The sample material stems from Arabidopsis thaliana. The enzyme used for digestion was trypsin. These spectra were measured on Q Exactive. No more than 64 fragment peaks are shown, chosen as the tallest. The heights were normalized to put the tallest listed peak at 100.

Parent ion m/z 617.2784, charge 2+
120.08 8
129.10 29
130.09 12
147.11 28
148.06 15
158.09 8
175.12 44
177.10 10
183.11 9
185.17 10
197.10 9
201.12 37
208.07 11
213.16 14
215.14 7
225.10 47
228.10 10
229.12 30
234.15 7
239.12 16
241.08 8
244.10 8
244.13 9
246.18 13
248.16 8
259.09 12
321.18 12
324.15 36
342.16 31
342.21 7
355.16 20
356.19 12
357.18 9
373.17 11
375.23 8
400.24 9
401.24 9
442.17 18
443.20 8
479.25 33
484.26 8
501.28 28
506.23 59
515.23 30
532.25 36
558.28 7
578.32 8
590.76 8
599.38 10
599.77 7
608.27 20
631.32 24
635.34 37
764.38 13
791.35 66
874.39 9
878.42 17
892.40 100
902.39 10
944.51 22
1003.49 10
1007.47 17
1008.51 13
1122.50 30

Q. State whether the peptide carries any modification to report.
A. Affirmative: carbamidomethylation on C5.

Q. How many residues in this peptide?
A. The peptide is 12 residues long.

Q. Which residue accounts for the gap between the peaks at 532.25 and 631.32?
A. The gap equals 99.07 and corresponds to valine (V), which has a residue mass of 99.07.

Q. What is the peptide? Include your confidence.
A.
1) GFHTC[Carbamidomethyl]VGGGGER (very strong, 99%)

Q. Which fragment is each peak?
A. 120.08 -> Imm-F, 158.09 -> y1-NH3, 175.12 -> y1, 177.10 -> a2, 324.15 -> b3-H2O, 342.16 -> b3, 443.20 -> b4, 506.23 -> y10-H2O++, 515.23 -> y10++, 532.25 -> y6, 608.27 -> prec-H2O++, 631.32 -> y7, 791.35 -> y8, 874.39 -> y9-H2O, 892.40 -> y9

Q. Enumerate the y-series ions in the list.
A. y1, y6, y7, y8, y9 and y10.

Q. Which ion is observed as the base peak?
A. The peak at m/z 892.40 comes from y9, that is, the last 9 residues (TCVGGGGER), charge 1+.

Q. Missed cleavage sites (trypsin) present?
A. The peptide contains none.

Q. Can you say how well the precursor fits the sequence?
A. Theoretical m/z 617.2751; mass error +5.3 ppm.